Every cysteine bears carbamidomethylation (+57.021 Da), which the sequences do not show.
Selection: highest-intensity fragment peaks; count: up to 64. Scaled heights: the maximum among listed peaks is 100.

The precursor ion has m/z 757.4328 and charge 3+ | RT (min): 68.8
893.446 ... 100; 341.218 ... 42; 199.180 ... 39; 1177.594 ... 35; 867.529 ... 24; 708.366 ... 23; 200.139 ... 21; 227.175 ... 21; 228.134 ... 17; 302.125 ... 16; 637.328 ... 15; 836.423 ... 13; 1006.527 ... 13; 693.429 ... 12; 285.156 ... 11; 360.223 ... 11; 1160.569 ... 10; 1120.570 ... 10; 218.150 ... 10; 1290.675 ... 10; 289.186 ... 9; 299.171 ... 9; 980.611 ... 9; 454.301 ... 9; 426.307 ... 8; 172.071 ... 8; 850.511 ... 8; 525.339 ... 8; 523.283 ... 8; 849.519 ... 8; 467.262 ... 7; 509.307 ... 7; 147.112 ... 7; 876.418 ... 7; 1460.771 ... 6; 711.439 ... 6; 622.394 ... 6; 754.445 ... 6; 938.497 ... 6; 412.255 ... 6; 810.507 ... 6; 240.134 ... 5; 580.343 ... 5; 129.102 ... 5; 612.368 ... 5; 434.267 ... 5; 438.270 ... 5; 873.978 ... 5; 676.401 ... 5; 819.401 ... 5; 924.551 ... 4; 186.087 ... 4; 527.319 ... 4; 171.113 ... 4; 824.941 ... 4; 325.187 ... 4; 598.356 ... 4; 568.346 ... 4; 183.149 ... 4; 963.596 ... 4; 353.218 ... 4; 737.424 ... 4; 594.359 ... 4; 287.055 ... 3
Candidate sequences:
1. IINIASVVGLIGNIGQANYAAAK | 99%
Calculated mass: 2269.2794 Da; Error: -1.3 ppm; Bonds covered: 21 of 22; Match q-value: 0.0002
Fragment annotation:
893.446 ... 100 (y9+); 341.218 ... 42 (b3+); 199.180 ... 39 (a2+); 1177.594 ... 35 (y12+); 867.529 ... 24 (b9+); 708.366 ... 23 (y7+); 200.139 ... 21 (y2-H2O+); 227.175 ... 21 (b2+); 228.134 ... 17 (int. IN); 302.125 ... 16 (n/a); 637.328 ... 15 (y6+); 836.423 ... 13 (y8+); 1006.527 ... 13 (y10+); 693.429 ... 12 (b7-H2O+); 285.156 ... 11 (int. IGN); 360.223 ... 11 (y4+); 1160.569 ... 10 (y12-NH3+); 1120.570 ... 10 (y11+); 218.150 ... 10 (y2+); 1290.675 ... 10 (y13+); 289.186 ... 9 (y3+); 299.171 ... 9 (int. NIA); 980.611 ... 9 (b10+); 454.301 ... 9 (b4+); 426.307 ... 8 (a4+); 172.071 ... 8 (int. GN); 850.511 ... 8 (n/a); 525.339 ... 8 (b5+); 523.283 ... 8 (y5+); 849.519 ... 8 (b9-H2O+); 467.262 ... 7 (n/a); 509.307 ... 7 (n/a); 147.112 ... 7 (y1+); 876.418 ... 7 (y9-NH3+); 1460.771 ... 6 (y15+); 711.439 ... 6 (b7+); 622.394 ... 6 (n/a); 754.445 ... 6 (n/a); 938.497 ... 6 (n/a); 412.255 ... 6 (int. INIA); 810.507 ... 6 (b8+); 240.134 ... 5 (n/a); 580.343 ... 5 (n/a); 129.102 ... 5 (y1-H2O+); 612.368 ... 5 (b6+); 434.267 ... 5 (n/a); 438.270 ... 5 (n/a); 873.978 ... 5 (n/a); 676.401 ... 5 (n/a); 819.401 ... 5 (y8-NH3+); 924.551 ... 4 (n/a); 186.087 ... 4 (int. GQ); 527.319 ... 4 (n/a); 171.113 ... 4 (int. GL); 824.941 ... 4 (n/a); 325.187 ... 4 (n/a); 598.356 ... 4 (n/a); 568.346 ... 4 (n/a); 183.149 ... 4 (n/a); 963.596 ... 4 (n/a); 353.218 ... 4 (n/a); 737.424 ... 4 (n/a); 594.359 ... 4 (b6-H2O+); 287.055 ... 3 (n/a)

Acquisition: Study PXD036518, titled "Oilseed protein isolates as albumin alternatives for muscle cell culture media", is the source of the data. Sample details: organism: Brassica napus; material: rapeseed protein isolate; extract: alkaline extraction, acid precipitation, soluble at pH 7.2, ultrafiltration 3 kDa. Protein digestion was performed with trypsin. Fragmentation by HCD; spectra measured on Orbitrap Exploris 480.